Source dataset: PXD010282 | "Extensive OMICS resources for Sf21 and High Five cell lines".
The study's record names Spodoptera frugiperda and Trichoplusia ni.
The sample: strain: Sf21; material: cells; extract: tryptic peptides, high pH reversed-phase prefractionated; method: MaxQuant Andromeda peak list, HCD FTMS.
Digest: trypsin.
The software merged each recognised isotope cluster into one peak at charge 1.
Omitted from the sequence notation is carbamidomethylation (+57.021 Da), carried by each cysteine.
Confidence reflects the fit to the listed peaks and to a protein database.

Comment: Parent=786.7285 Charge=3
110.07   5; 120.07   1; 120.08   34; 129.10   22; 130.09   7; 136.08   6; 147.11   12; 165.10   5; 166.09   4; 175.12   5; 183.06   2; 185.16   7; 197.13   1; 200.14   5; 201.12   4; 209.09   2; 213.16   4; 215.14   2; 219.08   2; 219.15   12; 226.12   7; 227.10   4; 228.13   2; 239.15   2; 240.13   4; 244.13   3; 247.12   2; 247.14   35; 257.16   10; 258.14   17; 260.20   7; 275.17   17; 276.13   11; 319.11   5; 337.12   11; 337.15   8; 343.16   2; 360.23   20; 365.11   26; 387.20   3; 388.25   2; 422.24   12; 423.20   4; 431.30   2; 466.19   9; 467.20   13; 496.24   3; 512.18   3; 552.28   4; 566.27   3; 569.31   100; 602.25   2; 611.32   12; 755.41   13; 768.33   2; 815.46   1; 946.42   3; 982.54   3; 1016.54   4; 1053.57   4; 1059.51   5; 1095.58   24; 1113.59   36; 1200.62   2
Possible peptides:
#1 DKPELM[+15.9949]DTIVM[+15.9949]ANLGYFQLK (prob. 99%)
Error: -0.4 ppm | Matched intensity: 22% | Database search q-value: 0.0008 | Observed mass: 2357.164 Da | Order not shown by the fragments: D1-K2, P3-T8, N13-L14, G15-F17
Peak assignments: immonium F = 120.08; y1-H2O = 129.10; y1-NH3 = 130.09; immonium Y = 136.08; y1 = 147.11; b2-H2O = 226.12; b2-NH3 = 227.10; b2 = 244.13; y2 = 260.20; y3 = 388.25; y6 = 755.41; b8 = 946.42; y8 = 982.54; y9 = 1053.57; b9 = 1059.51; y10 = 1200.62